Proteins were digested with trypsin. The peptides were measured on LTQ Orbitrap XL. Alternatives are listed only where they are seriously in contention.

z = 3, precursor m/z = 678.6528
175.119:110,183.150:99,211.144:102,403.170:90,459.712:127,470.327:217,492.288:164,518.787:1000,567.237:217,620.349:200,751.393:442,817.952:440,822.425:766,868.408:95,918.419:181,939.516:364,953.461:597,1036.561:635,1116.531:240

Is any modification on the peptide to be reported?
Yes, modified as follows: carbamidomethylation on C1 and carbamidomethylation on C7.

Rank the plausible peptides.
C(+57.02)GKTPTC(+57.02)LYMAMQFGIR
Estimated probability: 99%
Could also be: none in contention

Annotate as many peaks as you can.
175.119 = y1 | 403.170 = b7++ | 459.712 = b8++ | 492.288 = y4 | 620.349 = y5 | 751.393 = y6 | 822.425 = y7 | 918.419 = b8 | 953.461 = y8 | 1116.531 = y9

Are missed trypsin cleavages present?
The sequence shows 1: after K3.

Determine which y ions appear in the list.
y1, y4, y5, y6, y7, y8 and y9.